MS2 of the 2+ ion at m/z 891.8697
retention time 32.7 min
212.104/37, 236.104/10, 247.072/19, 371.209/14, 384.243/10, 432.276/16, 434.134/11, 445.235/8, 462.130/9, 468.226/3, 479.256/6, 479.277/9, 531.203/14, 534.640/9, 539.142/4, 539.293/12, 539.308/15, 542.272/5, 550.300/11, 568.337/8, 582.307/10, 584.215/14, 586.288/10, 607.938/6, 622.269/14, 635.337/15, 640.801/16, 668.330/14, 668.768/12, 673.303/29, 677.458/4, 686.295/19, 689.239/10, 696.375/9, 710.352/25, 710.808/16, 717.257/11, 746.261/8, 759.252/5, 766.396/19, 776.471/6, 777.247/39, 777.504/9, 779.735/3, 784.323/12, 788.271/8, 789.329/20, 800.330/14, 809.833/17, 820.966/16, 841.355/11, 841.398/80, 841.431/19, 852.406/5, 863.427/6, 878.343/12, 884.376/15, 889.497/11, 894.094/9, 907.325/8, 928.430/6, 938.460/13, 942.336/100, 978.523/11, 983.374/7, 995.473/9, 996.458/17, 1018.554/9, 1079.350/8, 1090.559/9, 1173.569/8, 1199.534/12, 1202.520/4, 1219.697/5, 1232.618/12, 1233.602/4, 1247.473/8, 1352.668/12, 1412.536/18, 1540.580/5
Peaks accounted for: 212.104: int PGG; 371.209: b5; 539.293: b7; 635.337: b9-H2O; 686.295: b17²⁺; 710.352: b10; 788.271: y7; 800.330: b19-H2O²⁺; 841.398: b11; 878.343: y9-CH4SO; 938.460: b12; 942.336: y9; 995.473: b13; 1199.534: b15; 1412.536: y15; 1540.580: y17
Candidate: KGGGAPAGGGMPGGM[Oxidation]GDMDF
Conf.: fairly high
Modified residues: oxidation on M15
Molecular formula: C72H111N21O26S3
Theoretical neutral mass: 1781.7171 Da
Mass error: +4.3 ppm
Cleavages seen: 9 of 19
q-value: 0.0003
Observed mass: 1781.725 Da
Stretches of unproven order: K1-G3, G4-A5, P6-A7, G14-M15, G16-D17, M18-F20

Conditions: The sample comes from Caulobacter vibrioides NA1000. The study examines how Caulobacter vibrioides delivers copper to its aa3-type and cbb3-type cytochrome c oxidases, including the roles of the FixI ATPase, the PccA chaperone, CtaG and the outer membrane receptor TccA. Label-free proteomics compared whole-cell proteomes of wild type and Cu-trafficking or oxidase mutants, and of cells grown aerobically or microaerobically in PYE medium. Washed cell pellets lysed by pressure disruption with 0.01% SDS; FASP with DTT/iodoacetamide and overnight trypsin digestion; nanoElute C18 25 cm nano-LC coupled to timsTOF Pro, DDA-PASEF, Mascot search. Sample conditions: strain: NA1000; material: whole cells. Proteins were subjected to digestion with trypsin. The spectra were recorded on timsTOF Pro.